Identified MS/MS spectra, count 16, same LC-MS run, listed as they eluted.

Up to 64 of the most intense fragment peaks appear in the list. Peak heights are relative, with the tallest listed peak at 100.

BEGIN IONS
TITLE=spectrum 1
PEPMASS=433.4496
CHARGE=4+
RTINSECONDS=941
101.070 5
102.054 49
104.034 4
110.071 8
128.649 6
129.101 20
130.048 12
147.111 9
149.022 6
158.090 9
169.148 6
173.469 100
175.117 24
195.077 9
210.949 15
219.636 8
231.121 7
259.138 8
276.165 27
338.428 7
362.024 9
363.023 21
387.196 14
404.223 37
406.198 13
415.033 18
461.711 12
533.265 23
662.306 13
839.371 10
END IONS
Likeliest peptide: KHNLC(+57.02)GETEEEQTR, probability 90%
Mass error: +0.2 ppm
Matched intensity: 47%
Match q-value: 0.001
Precursor neutral mass: 1729.769 Da
Peak annotations:
mz,ion
101.070,imm Q
102.054,imm E
110.071,imm H
158.090,y(1)-NH3
175.117,y(1)
259.138,y(2)-NH3
276.165,y(2)
387.196,y(3)-NH3
404.223,y(3)
461.711,b(8)-H2O++
533.265,y(4)
662.306,y(5)
839.371,b(7)

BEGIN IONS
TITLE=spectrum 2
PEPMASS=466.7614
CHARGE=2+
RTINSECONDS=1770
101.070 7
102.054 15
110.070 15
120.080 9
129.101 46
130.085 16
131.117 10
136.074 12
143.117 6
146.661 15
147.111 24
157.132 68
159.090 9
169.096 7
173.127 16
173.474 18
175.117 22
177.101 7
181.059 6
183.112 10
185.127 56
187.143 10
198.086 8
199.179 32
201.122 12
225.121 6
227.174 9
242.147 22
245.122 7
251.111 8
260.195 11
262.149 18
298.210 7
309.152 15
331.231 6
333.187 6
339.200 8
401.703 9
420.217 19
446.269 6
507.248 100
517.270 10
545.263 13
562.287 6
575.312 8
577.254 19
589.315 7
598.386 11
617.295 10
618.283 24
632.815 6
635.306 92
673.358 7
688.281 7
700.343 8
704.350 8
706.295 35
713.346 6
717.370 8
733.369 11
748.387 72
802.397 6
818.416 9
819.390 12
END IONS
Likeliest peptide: ALLQSSASR, probability 99%
Mass error: -0.5 ppm
Matched intensity: 53%
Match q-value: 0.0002
Organism: Labeo rohita
Precursor neutral mass: 931.508 Da
Peak annotations:
mz,ion
101.070,imm Q
157.132,a(2)
175.117,y(1)
185.127,b(2)
199.179,int LL-CO
227.174,int LL
242.147,int LQ
245.122,y(2)-NH3
262.149,y(2)
298.210,b(3)
309.152,y(6)-H2O++
333.187,y(3)
420.217,y(4)
507.248,y(5)
617.295,y(6)-H2O
618.283,y(6)-NH3
635.306,y(6)
748.387,y(7)
Looks chimeric with: SRDSVKEPAVALK, 3+, precursor 467.27. Ions: y(1) 147.111, y(2) 260.195, y(3) 331.231, b(5) 545.263, y(6) 598.386, b(6) 673.358, b(7) 802.397

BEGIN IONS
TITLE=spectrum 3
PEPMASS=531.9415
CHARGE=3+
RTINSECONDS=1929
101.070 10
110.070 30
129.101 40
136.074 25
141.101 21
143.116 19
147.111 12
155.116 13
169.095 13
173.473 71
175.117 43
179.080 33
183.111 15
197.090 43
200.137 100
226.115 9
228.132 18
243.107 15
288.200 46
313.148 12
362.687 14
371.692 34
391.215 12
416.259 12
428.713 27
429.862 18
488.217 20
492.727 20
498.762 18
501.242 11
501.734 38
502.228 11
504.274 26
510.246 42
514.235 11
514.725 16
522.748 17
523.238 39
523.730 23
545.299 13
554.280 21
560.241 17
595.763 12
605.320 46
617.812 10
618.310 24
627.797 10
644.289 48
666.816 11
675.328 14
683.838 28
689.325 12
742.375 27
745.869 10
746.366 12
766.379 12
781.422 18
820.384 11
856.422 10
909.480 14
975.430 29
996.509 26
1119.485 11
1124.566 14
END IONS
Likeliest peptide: NINQQSGAHVELQR, probability 99%
Mass error: +0.5 ppm
Matched intensity: 29%
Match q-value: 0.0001
Precursor neutral mass: 1592.803 Da
Peak annotations:
mz,ion
101.070,imm Q
110.070,imm H
175.117,y(1)
200.137,a(2)
228.132,b(2)
391.215,y(6)++
416.259,y(3)
498.762,y(9)++
545.299,y(4)
554.280,y(10)-NH3++
617.812,y(11)-H2O++
618.310,y(11)-NH3++
675.328,y(12)-NH3++
683.838,y(12)++
781.422,y(6)
909.480,y(8)
996.509,y(9)
1124.566,y(10)

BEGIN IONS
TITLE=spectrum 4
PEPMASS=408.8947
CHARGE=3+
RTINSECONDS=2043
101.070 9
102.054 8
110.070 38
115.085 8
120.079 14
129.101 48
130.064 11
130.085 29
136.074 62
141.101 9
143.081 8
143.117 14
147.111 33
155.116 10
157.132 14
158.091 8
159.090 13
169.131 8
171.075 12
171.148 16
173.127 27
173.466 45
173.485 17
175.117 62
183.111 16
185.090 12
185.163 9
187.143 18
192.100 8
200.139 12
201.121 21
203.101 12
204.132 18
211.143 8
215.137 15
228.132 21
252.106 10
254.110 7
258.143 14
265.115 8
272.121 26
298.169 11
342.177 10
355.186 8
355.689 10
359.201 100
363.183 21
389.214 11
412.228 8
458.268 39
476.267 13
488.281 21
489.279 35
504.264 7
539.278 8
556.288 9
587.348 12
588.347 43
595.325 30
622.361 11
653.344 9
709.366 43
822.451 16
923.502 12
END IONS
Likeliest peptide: LSTTLNHVPSR, probability 99%
Mass error: +0.0 ppm
Matched intensity: 37%
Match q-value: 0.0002
Precursor neutral mass: 1223.662 Da
Peak annotations:
mz,ion
110.070,imm H
158.091,y(1)-NH3
173.127,a(2)
175.117,y(1)
183.111,b(2)-H2O
201.121,b(2)
298.169,y(5)++
342.177,y(3)-NH3
355.186,y(6)++
359.201,y(3)
458.268,y(4)
504.264,y(9)-NH3++
556.288,y(10)++
595.325,y(5)
709.366,y(6)
822.451,y(7)
923.502,y(8)
Looks chimeric with: GAVVVVDR, 2+, precursor 407.74. Ions: b(3) 228.132, y(3) 389.214, y(4) 488.281, y(5) 587.348

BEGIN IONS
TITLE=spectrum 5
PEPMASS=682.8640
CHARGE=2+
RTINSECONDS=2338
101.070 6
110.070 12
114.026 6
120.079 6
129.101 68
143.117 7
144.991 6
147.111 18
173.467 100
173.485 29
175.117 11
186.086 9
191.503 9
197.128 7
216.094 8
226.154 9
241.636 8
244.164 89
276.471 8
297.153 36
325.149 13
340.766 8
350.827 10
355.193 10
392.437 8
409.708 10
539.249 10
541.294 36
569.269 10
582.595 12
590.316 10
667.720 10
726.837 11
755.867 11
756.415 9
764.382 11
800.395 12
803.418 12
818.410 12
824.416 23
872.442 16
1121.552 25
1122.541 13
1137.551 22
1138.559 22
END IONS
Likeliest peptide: KVGNYYVPAEPK, probability 90%
Mass error: -0.1 ppm
Matched intensity: 43%
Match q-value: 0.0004
Organism: Labeo rohita
Precursor neutral mass: 1363.713 Da
Peak annotations:
mz,ion
129.101,y(1)-H2O
147.111,y(1)
226.154,y(2)-H2O
244.164,y(2)
355.193,y(3)-H2O
541.294,y(5)
569.269,y(10)++
803.418,y(7)
824.416,b(7)
1121.552,b(10)
1137.551,y(10)
1138.559,y(10) iso1

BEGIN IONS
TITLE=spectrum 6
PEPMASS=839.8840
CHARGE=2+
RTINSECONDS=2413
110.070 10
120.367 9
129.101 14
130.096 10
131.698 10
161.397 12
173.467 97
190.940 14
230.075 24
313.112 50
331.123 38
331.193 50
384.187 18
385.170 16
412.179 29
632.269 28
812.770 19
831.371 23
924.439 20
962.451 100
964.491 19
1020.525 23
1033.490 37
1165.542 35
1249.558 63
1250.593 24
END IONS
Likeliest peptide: DNTVSEAPSSTC(+57.02)VPSK, probability 90%
Mass error: +1.1 ppm
Matched intensity: 60%
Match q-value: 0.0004
Precursor neutral mass: 1677.753 Da
Peak annotations:
mz,ion
129.101,y(1)-H2O
230.075,b(2)
313.112,b(3)-H2O
331.123,b(3)
331.193,y(3)
385.170,int SEAP
412.179,b(4)-H2O
632.269,int PSSTC(+57.02)V
831.371,prec-NH3++
962.451,y(9)
1033.490,y(10)
1249.558,y(12)

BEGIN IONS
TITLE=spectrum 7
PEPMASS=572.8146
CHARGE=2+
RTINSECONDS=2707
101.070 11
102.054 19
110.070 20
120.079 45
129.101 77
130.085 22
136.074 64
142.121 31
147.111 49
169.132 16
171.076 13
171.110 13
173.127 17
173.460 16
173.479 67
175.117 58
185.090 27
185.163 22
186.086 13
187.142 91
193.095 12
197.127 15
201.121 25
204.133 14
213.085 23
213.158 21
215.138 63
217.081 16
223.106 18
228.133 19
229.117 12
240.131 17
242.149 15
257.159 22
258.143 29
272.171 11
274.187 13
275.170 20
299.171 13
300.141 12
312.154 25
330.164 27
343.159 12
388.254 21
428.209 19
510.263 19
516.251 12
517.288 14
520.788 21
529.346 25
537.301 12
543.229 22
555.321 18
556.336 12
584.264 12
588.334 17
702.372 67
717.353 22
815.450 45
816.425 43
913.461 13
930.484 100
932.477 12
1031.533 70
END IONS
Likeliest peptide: ITDLNAEIQK, probability 99%
Mass error: +1.0 ppm
Matched intensity: 49%
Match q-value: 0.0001
Precursor neutral mass: 1143.615 Da
Peak annotations:
mz,ion
101.070,imm Q
102.054,imm E
129.101,y(1)-H2O
130.085,y(1)-NH3
147.111,y(1)
187.142,a(2)
197.127,b(2)-H2O
215.138,b(2)
257.159,y(2)-H2O
258.143,y(2)-NH3
275.170,y(2)
299.171,int LNA
312.154,b(3)-H2O
330.164,b(3)
343.159,int DLN
388.254,y(3)
428.209,int LNAE
517.288,y(4)
588.334,y(5)
702.372,y(6)
815.450,y(7)
913.461,y(8)-NH3
930.484,y(8)
1031.533,y(9)

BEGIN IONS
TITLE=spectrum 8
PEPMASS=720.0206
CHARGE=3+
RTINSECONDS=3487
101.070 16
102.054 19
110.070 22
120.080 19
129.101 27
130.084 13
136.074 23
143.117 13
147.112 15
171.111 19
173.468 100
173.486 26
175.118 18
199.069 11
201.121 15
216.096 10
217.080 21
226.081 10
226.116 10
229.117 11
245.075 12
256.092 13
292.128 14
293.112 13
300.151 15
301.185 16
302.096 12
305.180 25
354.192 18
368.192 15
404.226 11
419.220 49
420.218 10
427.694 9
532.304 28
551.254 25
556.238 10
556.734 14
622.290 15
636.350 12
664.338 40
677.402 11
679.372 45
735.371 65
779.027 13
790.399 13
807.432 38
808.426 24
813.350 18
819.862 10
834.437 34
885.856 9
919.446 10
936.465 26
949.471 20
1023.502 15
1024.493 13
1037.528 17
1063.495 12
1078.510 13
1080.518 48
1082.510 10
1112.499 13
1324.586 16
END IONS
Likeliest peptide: LGEHNIAVNEGSEQFINSAK as its M+1 isotope, probability 90%
Matched intensity: 55%
Precursor neutral mass: 2157.040 Da (M+1 peak)
Peak annotations:
mz,ion
101.070,imm Q
102.054,imm E
110.070,imm H
120.080,imm F
129.101,y(1)-H2O
130.084,y(1)-NH3
143.117,a(2)
147.112,y(1)
171.111,b(2)
199.069,int SE-H2O
201.121,y(2)-NH3
217.080,int SE
300.151,b(3)
305.180,y(3)
368.192,b(7)++
419.220,y(4)
532.304,y(5)
551.254,b(5)
664.338,b(6)
679.372,y(6)
735.371,b(7)
790.399,y(7)-NH3
807.432,y(7)
834.437,b(8)
919.446,y(8)-NH3
936.465,y(8)
1023.502,y(9)
1063.495,y(10)-NH3
1080.518,y(10)

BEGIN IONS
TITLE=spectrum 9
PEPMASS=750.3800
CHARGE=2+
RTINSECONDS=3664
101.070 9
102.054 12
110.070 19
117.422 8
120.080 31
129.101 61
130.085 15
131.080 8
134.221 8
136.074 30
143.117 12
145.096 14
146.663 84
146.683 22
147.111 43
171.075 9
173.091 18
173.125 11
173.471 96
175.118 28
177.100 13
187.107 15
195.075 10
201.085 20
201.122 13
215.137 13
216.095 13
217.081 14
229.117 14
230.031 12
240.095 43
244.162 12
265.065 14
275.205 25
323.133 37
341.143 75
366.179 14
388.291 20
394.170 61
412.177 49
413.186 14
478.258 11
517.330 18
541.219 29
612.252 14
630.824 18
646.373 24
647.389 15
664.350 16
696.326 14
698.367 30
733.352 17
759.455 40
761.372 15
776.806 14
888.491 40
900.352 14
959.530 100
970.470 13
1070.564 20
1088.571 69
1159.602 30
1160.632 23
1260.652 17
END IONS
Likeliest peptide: (-17.03)-QQTAEAELEELKK, probability 99%
Mass error: -4.0 ppm
Matched intensity: 56%
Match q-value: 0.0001
Organism: Labeo rohita
Precursor neutral mass: 1498.745 Da
Peak annotations:
mz,ion
101.070,imm Q
102.054,imm E
129.101,y(1)-H2O
130.085,y(1)-NH3
145.096,int TA-CO
147.111,y(1)
173.091,int TA
201.085,int AE
240.095,b(2)
275.205,y(2)
323.133,b(3)-H2O
341.143,b(3)
388.291,y(3)
394.170,b(4)-H2O
412.177,b(4)
517.330,y(4)
541.219,b(5)
612.252,b(6)
630.824,y(11)++
646.373,y(5)
759.455,y(6)
888.491,y(7)
959.530,y(8)
1070.564,y(9)-H2O
1088.571,y(9)
1159.602,y(10)
1260.652,y(11)

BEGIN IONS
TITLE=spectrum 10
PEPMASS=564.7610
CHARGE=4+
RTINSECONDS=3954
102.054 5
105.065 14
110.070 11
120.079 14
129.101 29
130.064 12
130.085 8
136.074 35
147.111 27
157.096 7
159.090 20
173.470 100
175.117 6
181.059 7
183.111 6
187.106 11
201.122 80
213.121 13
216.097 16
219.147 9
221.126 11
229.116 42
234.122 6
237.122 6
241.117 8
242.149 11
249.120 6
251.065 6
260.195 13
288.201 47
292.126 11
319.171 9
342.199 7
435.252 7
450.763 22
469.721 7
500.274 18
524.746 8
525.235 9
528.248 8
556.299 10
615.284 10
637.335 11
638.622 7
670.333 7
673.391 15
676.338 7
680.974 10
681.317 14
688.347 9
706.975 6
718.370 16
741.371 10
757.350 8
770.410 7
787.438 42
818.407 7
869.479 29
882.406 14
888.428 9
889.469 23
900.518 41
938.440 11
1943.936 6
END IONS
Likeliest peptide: SQQERDPWYQWDHPDLR, probability 90%
Mass error: +0.2 ppm
Matched intensity: 23%
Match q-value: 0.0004
Organism: Labeo rohita
Precursor neutral mass: 2255.015 Da
Peak annotations:
mz,ion
102.054,imm E
110.070,imm H
136.074,imm Y
159.090,imm W
175.117,y(1)
216.097,b(2)
288.201,y(2)
319.171,y(5)++
469.721,y(7)++
500.274,y(4)
524.746,y(8)-H2O++
525.235,y(8)-NH3++
615.284,y(9)++
637.335,y(5)
680.974,y(15)+++
938.440,y(7)

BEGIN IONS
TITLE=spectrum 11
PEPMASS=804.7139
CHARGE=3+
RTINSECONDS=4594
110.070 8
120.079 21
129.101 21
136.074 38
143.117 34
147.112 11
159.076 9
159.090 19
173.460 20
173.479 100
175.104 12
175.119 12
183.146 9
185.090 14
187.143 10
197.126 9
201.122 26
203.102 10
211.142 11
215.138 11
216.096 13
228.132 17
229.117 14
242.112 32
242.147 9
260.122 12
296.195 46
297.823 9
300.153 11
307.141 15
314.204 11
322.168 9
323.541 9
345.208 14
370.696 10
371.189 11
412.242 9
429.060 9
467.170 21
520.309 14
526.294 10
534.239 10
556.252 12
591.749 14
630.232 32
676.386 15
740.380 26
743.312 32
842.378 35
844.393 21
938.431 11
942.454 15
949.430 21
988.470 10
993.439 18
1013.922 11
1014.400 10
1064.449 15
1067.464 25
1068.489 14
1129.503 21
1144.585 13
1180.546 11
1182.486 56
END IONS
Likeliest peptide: VQGLQGSGDDTALNDVVLYC(+57.02)C(+57.02)K, probability 90%
Mass error: +4.2 ppm
Matched intensity: 22%
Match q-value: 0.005
Organism: Labeo rohita
Precursor neutral mass: 2411.120 Da
Peak annotations:
mz,ion
129.101,y(1)-H2O
136.074,imm Y
147.112,y(1)
228.132,b(2)
307.141,y(2)
467.170,y(3)
526.294,b(5)
630.232,y(4)
743.312,y(5)
842.378,y(6)
1129.503,b(12)

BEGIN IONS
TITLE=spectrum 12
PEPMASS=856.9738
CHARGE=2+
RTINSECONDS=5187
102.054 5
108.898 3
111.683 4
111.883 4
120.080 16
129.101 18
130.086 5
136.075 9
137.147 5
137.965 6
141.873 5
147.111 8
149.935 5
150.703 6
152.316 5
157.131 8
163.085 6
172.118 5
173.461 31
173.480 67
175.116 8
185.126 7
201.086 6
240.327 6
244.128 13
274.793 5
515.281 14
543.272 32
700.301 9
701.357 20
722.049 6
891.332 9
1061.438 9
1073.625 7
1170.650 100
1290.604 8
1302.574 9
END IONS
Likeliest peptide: KDEGIPQILMVVTGGR, probability 90%
Mass error: +2.3 ppm
Matched intensity: 41%
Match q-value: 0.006
Precursor neutral mass: 1711.933 Da
Peak annotations:
mz,ion
102.054,imm E
175.116,y(1)
244.128,b(2)
515.281,a(5)
543.272,b(5)
701.357,y(7)-H2O
1073.625,y(10)
1170.650,y(11)

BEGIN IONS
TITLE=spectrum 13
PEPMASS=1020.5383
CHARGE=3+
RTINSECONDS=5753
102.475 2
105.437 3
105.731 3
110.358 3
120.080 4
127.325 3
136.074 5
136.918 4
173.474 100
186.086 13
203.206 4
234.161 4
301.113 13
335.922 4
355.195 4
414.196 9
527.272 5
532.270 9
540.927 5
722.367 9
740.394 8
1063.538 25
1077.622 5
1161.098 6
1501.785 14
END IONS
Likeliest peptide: NADIINVVSGPITYTPDLLPMIGPHQGAR, probability 90%
Mass error: +0.7 ppm
Matched intensity: 43%
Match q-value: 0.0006
Organism: Labeo rohita
Precursor neutral mass: 3058.593 Da
Peak annotations:
mz,ion
136.074,imm Y
186.086,b(2)
301.113,b(3)
355.195,int SGPI
414.196,b(4)
527.272,b(5)
532.270,y(10)++
722.367,y(7)
740.394,b(7)
1063.538,y(10)
1501.785,y(14)

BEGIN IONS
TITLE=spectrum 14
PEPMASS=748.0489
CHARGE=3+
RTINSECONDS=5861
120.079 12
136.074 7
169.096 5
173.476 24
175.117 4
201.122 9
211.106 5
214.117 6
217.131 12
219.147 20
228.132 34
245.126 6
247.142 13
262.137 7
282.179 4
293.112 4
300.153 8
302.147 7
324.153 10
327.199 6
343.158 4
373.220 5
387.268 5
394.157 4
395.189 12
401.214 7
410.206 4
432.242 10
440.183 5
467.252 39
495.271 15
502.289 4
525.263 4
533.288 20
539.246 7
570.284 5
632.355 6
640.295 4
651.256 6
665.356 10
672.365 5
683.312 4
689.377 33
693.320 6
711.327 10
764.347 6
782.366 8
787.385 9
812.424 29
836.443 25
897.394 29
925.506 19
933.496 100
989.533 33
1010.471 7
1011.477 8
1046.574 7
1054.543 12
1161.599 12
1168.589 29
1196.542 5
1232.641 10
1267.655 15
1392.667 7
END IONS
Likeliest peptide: VFYETAADIADLPFGVTGLDK, probability 99%
Mass error: +1.9 ppm
Matched intensity: 58%
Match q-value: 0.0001
Precursor neutral mass: 2241.125 Da
Peak annotations:
mz,ion
120.079,imm F
136.074,imm Y
201.122,int VT
217.131,int PF-CO
219.147,a(2)
245.126,int PF
247.142,b(2)
262.137,y(2)
293.112,int YE
300.153,int ADI
302.147,int PFG
394.157,int YET
401.214,int PFGV
410.206,b(3)
432.242,y(4)
467.252,y(9)++
533.288,y(5)
539.246,b(4)
632.355,y(6)
640.295,b(5)
689.377,y(7)
693.320,b(6)-H2O
711.327,b(6)
782.366,b(7)
836.443,y(8)
897.394,b(8)
933.496,y(9)
1010.471,b(9)
1011.477,b(9) iso1
1046.574,y(10)
1161.599,y(11)
1196.542,b(11)
1232.641,y(12)

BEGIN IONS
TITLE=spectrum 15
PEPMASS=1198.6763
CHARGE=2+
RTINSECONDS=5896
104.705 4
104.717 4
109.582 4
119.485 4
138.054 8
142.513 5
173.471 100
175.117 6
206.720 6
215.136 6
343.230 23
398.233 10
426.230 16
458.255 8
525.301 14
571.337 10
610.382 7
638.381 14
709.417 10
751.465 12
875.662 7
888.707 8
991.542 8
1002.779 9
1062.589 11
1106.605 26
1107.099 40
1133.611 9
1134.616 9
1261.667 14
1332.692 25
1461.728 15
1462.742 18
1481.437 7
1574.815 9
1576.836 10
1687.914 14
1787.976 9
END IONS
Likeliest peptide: IAPGTGLVLLEAQAASGYIIDPVK, probability 90%
Mass error: +0.7 ppm
Matched intensity: 52%
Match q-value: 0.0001
Precursor neutral mass: 2395.338 Da
Peak annotations:
mz,ion
343.230,y(3)
426.230,int PGTGL
458.255,y(4)
525.301,int PGTGLV
571.337,y(5)
709.417,b(8)
991.542,y(9)
1106.605,y(22)++
1107.099,y(22)++ iso1
1133.611,y(11)
1134.616,y(11) iso1
1261.667,y(12)
1332.692,y(13)
1461.728,y(14)
1462.742,y(14) iso1
1574.815,y(15)
1687.914,y(16)

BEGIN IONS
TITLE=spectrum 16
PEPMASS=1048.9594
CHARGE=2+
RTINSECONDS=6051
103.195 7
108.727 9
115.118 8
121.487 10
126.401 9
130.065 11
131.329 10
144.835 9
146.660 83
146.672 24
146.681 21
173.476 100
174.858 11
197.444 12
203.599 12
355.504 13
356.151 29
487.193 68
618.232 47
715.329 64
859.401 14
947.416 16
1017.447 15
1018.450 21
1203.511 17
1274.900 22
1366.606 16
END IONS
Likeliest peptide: (+42.01)-AQNMMLYWASGSPPC(+57.02)WR, probability 90%
Mass error: -1.1 ppm
Matched intensity: 33%
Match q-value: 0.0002
Precursor neutral mass: 2095.904 Da
Peak annotations:
mz,ion
356.151,b(3)
487.193,b(4)
618.232,b(5)
715.329,y(5)
1017.447,y(9)

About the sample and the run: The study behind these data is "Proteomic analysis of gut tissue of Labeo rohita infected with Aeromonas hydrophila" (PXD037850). Derived from Labeo rohita. Proteomic comparison of intestine tissue of Labeo rohita (rohu) infected with Aeromonas hydrophila versus PBS-injected controls, sampled 48 hours after challenge. Label-free discovery proteomics on four pooled samples per group, with targeted SRM validation. Cleaved with trypsin. The instrument was Orbitrap Fusion, and the fragmentation method was HCD.